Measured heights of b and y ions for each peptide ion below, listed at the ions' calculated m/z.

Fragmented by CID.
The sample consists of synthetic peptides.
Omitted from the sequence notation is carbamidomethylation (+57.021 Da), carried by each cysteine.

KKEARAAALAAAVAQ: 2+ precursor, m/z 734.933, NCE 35
<pre>
218.114;0.01 (y2)
257.197;0.01 (b2)
317.182;0.01 (y3)
378.230;0.01 (b7 2+)
386.240;0.01 (b3)
388.219;0.01 (y4)
413.748;0.01 (b8 2+)
457.277;0.01 (b4)
459.256;0.01 (y5)
470.290;0.01 (b9 2+)
505.809;0.02 (b10 2+)
506.799;0.01 (y11 2+)
530.293;0.01 (y6)
541.327;0.06 (b11 2+)
542.317;0.01 (y12 2+)
576.846;0.32 (b12 2+)
606.838;0.01 (y13 2+)
613.378;0.04 (b5)
626.380;0.82 (b13 2+)
643.377;0.01 (y7)
661.899;1.00 (b14 2+)
670.886;0.05 (y14 2+)
684.415;0.01 (b6)
714.414;0.01 (y8)
755.452;0.02 (b7)
785.452;0.01 (y9)
826.489;0.04 (b8)
856.489;0.01 (y10)
939.573;0.08 (b9)
1010.611;0.08 (b10)
1012.590;0.01 (y11)
1081.648;0.06 (b11)
1083.627;0.03 (y12)
1152.685;0.06 (b12)
1212.670;0.02 (y13)
1251.753;0.05 (b13)
1322.790;0.03 (b14)
1340.765;0.01 (y14)
</pre>

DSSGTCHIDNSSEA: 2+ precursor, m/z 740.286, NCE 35
<pre>
219.098;0.02 (y2)
290.098;0.01 (b3)
306.130;0.10 (y3)
347.120;0.01 (b4)
373.132;0.01 (b7 2+)
393.162;0.08 (y4)
436.691;0.01 (y8 2+)
448.167;0.03 (b5)
487.188;0.01 (b9 2+)
507.205;0.09 (y5)
544.209;0.02 (b10 2+)
567.230;0.01 (y10 2+)
587.725;0.17 (b11 2+)
595.741;0.05 (y11 2+)
608.198;0.06 (b6)
622.231;0.37 (y6)
631.241;0.16 (b12 2+)
639.257;0.16 (y12 2+)
682.773;0.05 (y13 2+)
695.762;1.00 (b13 2+)
745.257;0.02 (b7)
858.341;0.25 (b8)
872.374;0.05 (y8)
973.368;0.37 (b9)
1032.405;0.08 (y9)
1087.411;0.40 (b10)
1133.453;0.04 (y10)
1174.443;0.41 (b11)
1190.474;0.07 (y11)
1261.475;0.33 (b12)
1277.506;0.02 (y12)
1390.518;0.01 (b13)
</pre>

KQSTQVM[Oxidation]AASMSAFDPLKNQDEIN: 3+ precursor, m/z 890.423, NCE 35
<pre>
257.161;0.01 (b2)
287.153;0.01 (b5 2+)
344.193;0.01 (b3)
375.187;0.01 (y3)
410.205;0.01 (b7 2+)
445.241;0.01 (b4)
481.242;0.01 (b9 2+)
487.251;0.02 (y8 2+)
490.214;0.01 (y4)
535.777;0.01 (y9 2+)
573.299;0.02 (b5)
590.278;0.02 (b11 2+)
593.291;0.02 (y10 2+)
618.273;0.03 (y5)
633.794;0.02 (b12 2+)
666.825;0.02 (y11 2+)
669.313;0.03 (b13 2+)
672.367;0.03 (b6)
702.344;0.02 (y12 2+)
732.316;0.05 (y6)
742.847;0.10 (b14 2+)
800.361;0.21 (b15 2+)
811.380;0.05 (y14 2+)
819.403;0.04 (b7)
854.896;0.07 (y15 2+)
860.411;0.08 (y7)
905.429;0.08 (b17 2+)
961.477;0.02 (b9)
969.477;0.25 (b18 2+)
973.495;0.01 (y8)
999.451;0.02 (y18 2+)
1026.498;0.13 (b19 2+)
1048.509;0.03 (b10)
1070.548;0.06 (y9)
1090.527;0.21 (b20 2+)
1148.041;0.15 (b21 2+)
1163.538;0.02 (y21 2+)
1179.550;0.03 (b11)
1185.575;0.04 (y10)
1207.054;0.03 (y22 2+)
1212.562;1.00 (b22 2+)
1266.582;0.01 (b12)
1269.104;0.20 (b23 2+)
1271.083;0.01 (y23 2+)
1332.643;0.03 (y11)
1337.619;0.01 (b13)
1403.680;0.01 (y12)
1484.687;0.01 (b14)
1490.712;0.01 (y13)
1599.714;0.01 (b15)
1621.753;0.01 (y14)
1708.785;0.01 (y15)
</pre>

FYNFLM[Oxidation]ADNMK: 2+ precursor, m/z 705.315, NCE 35
<pre>
278.153;0.08 (y2)
289.634;0.01 (y5 2+)
311.139;0.18 (b2)
363.151;0.01 (y6 2+)
392.196;0.17 (y3)
419.694;0.01 (y7 2+)
425.182;0.27 (b3)
493.228;0.04 (y8 2+)
507.223;0.23 (y4)
550.249;0.23 (y9 2+)
572.250;0.26 (b4)
578.260;0.43 (y5)
631.781;0.15 (y10 2+)
685.334;0.23 (b5)
725.296;0.70 (y6)
832.370;0.17 (b6)
838.380;0.94 (y7)
903.407;0.11 (b7)
985.448;0.54 (y8)
1018.434;0.15 (b8)
1099.491;1.00 (y9)
1132.477;0.09 (b9)
1262.554;0.03 (y10)
1263.517;0.10 (b10)
</pre>

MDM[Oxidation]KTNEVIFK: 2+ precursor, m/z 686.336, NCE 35
<pre>
247.075;0.01 (b2)
294.181;0.14 (y2)
312.130;0.01 (b5 2+)
318.192;0.01 (y5 2+)
369.151;0.01 (b6 2+)
375.213;0.01 (y6 2+)
394.110;0.05 (b3)
407.265;0.08 (y3)
483.207;0.02 (b8 2+)
489.785;0.03 (y8 2+)
506.334;0.11 (y4)
522.205;0.07 (b4)
563.302;1.00 (y9 2+)
613.283;0.03 (b10 2+)
620.816;0.16 (y10 2+)
623.253;0.04 (b5)
635.376;0.04 (y5)
737.296;0.01 (b6)
749.419;0.08 (y6)
850.467;0.30 (y7)
866.338;0.06 (b7)
965.407;0.07 (b8)
978.562;0.12 (y8)
1078.491;0.18 (b9)
1125.597;0.02 (y9)
1225.559;0.08 (b10)
1240.624;0.01 (y10)
</pre>